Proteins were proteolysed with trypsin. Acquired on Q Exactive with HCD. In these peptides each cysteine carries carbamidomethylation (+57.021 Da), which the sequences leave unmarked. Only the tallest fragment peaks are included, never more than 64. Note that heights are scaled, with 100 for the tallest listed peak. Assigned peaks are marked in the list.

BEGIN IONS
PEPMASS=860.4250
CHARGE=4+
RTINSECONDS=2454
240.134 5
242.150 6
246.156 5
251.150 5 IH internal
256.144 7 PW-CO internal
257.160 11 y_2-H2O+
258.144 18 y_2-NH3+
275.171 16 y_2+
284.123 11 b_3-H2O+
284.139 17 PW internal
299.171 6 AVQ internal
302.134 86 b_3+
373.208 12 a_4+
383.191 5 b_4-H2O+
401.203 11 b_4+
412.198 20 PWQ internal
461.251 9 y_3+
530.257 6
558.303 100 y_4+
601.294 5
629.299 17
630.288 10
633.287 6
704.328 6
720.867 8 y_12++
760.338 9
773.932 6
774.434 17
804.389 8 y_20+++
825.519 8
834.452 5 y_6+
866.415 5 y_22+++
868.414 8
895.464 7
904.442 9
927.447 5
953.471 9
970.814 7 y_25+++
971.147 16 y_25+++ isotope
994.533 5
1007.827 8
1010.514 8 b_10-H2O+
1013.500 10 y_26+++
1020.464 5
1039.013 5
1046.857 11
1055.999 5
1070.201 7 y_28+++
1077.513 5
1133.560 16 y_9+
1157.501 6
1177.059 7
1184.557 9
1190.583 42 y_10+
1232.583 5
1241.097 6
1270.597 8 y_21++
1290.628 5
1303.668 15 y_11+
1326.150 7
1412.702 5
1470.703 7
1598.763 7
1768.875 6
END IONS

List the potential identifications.
TEAVQSILGEDRLDDENIHIGPSDYIPWQK
Reliability: firm, 99%

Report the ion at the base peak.
The signal at m/z 558.303 is annotated y_4+: the last 4 residues (PWQK), charge 1+.

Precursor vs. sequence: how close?
Taking 860.4258 as the calculated m/z, the error equals -0.9 ppm.